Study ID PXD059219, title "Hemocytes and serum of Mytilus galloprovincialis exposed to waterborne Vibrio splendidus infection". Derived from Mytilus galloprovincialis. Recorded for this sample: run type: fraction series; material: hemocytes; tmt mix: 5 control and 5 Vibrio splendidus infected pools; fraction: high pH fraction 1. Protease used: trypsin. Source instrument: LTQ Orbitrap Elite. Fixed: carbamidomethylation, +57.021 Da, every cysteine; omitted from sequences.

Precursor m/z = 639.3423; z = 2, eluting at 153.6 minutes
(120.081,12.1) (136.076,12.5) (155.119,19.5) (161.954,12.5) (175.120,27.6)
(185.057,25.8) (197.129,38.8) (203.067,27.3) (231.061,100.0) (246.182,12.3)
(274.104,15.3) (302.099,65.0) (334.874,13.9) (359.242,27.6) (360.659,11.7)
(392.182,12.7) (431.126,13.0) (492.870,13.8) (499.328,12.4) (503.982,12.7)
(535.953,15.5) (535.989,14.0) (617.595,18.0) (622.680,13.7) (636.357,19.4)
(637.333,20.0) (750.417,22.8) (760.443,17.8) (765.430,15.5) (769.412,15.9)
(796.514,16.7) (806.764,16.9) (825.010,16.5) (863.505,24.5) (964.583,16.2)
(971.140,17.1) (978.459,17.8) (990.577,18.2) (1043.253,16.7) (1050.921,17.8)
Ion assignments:
136.076 → immonium Y
175.120 → y_1+
203.067 → a_2+
231.061 → b_2+
274.104 → a_3+
302.099 → b_3+
359.242 → y_3+
392.182 → internal-LYD
637.333 → y_5+
750.417 → y_6+
863.505 → y_7+
Sequence: DDALLLYDAIR
ID confidence: 99%
Mods: none | Theoretical neutral mass: 1276.6663 Da | Precursor neutral mass: 1276.670 Da